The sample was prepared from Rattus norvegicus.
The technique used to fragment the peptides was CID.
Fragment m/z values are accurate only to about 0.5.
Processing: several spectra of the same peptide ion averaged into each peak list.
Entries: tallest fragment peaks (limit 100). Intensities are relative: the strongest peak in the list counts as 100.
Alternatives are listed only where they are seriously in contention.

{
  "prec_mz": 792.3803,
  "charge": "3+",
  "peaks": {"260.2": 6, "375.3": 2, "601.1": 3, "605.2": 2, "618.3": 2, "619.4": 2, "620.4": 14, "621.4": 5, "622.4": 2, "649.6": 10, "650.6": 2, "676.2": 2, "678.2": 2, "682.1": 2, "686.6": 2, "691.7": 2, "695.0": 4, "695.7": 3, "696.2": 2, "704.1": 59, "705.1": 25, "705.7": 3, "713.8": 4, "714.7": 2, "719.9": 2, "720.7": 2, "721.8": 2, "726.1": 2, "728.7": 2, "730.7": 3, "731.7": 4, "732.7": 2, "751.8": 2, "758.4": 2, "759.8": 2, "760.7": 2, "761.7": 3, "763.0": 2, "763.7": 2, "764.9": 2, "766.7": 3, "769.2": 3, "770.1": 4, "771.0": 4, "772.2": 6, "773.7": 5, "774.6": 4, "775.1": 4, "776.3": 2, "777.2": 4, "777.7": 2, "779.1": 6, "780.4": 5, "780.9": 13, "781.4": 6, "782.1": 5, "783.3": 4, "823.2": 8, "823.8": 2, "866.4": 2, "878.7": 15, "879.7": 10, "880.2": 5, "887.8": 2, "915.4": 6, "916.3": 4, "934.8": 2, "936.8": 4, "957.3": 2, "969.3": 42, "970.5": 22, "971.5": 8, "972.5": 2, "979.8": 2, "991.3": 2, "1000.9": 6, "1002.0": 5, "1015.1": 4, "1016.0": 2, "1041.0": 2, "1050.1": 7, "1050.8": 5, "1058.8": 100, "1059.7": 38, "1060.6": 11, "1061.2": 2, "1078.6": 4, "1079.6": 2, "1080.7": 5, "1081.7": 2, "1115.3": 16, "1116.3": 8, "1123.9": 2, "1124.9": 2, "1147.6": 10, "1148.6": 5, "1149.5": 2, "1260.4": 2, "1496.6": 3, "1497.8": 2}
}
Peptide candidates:
1. GYRQDAYDGRDYIALNEDLK	99%
Chemical formula: C103H155N29O36 | Monoisotopic mass: 2374.1190 Da | Source protein: RT1 class I histocompatibility antigen, AA alpha chain (P16391) | Location: 136-155 | Order taken from the database: G1-D5, A6-D8, G9-D11, I13-E17
Assigned peaks:
260.2,y2
620.4,b5
621.4,b5 iso1
649.6,b11²⁺
704.1,y12²⁺
878.7,y15²⁺
915.4,y8
916.3,y8 iso1
969.3,b8
1000.9,b17²⁺
1058.8,b18²⁺
1078.6,y9
1079.6,y9 iso1
1115.3,b19²⁺